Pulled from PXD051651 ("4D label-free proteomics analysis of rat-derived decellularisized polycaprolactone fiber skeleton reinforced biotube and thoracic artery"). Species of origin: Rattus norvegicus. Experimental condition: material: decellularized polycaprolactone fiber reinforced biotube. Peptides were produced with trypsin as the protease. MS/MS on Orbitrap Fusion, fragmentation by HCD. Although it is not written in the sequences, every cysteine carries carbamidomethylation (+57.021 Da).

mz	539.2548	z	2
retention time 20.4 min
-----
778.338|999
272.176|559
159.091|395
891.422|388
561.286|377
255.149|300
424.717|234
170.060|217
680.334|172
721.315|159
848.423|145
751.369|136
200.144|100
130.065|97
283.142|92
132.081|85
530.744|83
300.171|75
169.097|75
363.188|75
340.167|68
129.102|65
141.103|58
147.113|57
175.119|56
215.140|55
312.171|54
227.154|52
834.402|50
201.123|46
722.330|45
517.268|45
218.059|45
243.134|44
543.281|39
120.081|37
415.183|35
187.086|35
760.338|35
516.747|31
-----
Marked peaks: 147.113 = y1+, 363.188 = y3+, 561.286 = y5+, 721.315 = y6+, 778.338 = y7+, 891.422 = y8+, 300.171 = b2+, 129.102 = y1-H2O+, 543.281 = y5-H2O+, 272.176 = a2+, 530.744 = p-NH3++, 218.059 = internal GC, 415.183 = internal PTSE, 159.091 = imm W
Likeliest peptide: WLGCPTSEK (99%)
PTMs: only the fixed ones; Matched intensity: 59%; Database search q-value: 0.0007; Residues the ladder does not order: P5-T6, S7-E8